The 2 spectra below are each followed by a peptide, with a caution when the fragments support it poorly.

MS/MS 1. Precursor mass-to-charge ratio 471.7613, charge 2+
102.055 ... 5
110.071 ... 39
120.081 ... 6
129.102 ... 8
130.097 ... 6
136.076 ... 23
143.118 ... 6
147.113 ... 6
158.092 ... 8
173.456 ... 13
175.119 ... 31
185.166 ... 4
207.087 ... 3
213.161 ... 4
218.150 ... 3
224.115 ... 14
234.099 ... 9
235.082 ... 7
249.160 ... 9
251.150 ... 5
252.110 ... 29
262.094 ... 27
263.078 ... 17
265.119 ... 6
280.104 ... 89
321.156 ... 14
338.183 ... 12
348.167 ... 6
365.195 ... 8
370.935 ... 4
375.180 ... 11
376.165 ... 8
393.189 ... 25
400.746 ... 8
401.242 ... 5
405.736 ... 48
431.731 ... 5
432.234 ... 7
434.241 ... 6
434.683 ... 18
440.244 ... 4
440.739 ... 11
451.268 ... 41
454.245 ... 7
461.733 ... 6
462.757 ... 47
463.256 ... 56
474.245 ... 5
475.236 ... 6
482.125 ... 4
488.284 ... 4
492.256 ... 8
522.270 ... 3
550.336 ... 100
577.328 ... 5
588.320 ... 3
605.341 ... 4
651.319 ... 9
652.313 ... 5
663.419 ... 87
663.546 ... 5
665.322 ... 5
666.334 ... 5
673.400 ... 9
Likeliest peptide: [+27.9949]-NHLVLYR
Certainty: 80%
Other candidates: another sequence or form (confidence 20%)
Fragment ions: y1 (175.119), y2 (338.183), y3 (451.268), y4 (550.336), y5 (663.419), y6(2+) (400.746), b2 (280.104), b3 (393.189), b4 (492.256), b5 (605.341), y1-NH3 (158.092), y2-NH3 (321.156), y3-NH3 (434.241), b2-H2O (262.094), b2-NH3 (263.078), b3-H2O (375.180), b3-NH3 (376.165), b4-H2O (474.245), b4-NH3 (475.236), b5-NH3 (588.320), a2 (252.110), a3 (365.195), parent-H2O(2+) (462.757), internal LV-CO (185.166), internal LV (213.161), internal HL (251.150), imm(H) (110.071), imm(Y) (136.076)

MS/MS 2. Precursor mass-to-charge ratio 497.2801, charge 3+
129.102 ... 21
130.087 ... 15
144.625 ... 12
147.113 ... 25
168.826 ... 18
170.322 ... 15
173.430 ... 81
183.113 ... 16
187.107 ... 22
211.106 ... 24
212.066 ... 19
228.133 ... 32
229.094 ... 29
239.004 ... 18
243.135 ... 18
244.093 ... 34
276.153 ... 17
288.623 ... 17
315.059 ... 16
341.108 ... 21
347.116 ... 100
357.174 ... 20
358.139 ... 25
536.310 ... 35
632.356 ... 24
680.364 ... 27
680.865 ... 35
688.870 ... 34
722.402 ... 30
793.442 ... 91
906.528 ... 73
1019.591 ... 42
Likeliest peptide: LNNELLAK[+58.0055]FLEK
Certainty: 75%
Other candidates: another sequence or form (confidence 25%)
Fragment ions: y1 (147.113), y2 (276.153), y4 (536.310), y5 (722.402), y6 (793.442), y7 (906.528), y11(2+) (688.870), b2 (228.133), y1-H2O (129.102), y1-NH3 (130.087), b2-NH3 (211.106), b6-NH3 (680.364), internal NN (229.094), internal NE (244.093), internal NEL (357.174)

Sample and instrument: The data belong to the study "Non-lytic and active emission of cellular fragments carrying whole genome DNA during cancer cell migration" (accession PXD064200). This sample is of Mus musculus origin. EV proteins from 200 ml conditioned medium; 20 µg in-gel stacking, DTT reduction, alkylation, trypsin; C18 nanoLC 3 h gradient; Orbitrap Fusion DDA, MS1 120k, HCD 15k, top speed. For digestion, trypsin was used. Tandem mass spectra were obtained on Orbitrap Fusion.